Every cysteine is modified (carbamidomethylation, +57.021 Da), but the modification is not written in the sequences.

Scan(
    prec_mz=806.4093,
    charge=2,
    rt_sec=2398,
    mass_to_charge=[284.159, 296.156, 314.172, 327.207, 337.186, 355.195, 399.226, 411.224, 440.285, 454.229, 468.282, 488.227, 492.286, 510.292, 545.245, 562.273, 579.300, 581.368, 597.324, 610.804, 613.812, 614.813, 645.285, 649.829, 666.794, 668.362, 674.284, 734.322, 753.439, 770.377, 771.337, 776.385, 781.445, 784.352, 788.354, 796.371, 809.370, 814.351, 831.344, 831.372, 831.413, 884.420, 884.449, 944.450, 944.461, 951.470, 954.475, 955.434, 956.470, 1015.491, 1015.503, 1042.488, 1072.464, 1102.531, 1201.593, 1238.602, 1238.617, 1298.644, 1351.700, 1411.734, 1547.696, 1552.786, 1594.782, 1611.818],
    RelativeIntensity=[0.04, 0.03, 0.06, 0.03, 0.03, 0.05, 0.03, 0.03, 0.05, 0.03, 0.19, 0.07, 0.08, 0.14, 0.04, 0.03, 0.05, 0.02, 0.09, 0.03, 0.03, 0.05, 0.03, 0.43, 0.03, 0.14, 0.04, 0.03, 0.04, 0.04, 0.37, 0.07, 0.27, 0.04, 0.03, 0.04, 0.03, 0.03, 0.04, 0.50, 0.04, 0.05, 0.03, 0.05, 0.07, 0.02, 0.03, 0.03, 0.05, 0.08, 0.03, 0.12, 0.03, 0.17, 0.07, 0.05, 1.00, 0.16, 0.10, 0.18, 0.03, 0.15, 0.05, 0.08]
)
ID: EALPVSALPEDWER 0.90
Calculated mass: 1610.7940 Da | Mass error: +6.2 ppm | Explained intensity: 46% | Bond coverage: 8 of 13 | From protein: Preprotein translocase subunit SecA (B7Z12_10450, A0A258D7I7) | Protein positions: 242-255 | Precursor neutral mass: 1610.804 Da | Order not shown by the fragments: E1-A2, E10-R14
Matched peaks: {"b3-H2O": 296.156, "b3": 314.172, "b4": 411.224, "int PVSAL": 468.282, "b5-H2O": 492.286, "b5": 510.292, "b6": 597.324, "y11(2+)": 649.829, "b7": 668.362, "y5": 734.322, "b8": 781.445, "y6-NH3": 814.351, "y6": 831.372, "y7": 944.450, "y8": 1015.491, "y9": 1102.531, "y10": 1201.593, "y11": 1298.644, "y12": 1411.734, "precursor": 1611.818}

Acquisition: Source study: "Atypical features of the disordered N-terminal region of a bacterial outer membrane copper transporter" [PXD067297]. The sample material stems from Caulobacter vibrioides NA1000. Conditions of this sample: strain: NA1000; medium: PYE. The proteins underwent trypsin digestion. Instrument = timsTOF Pro.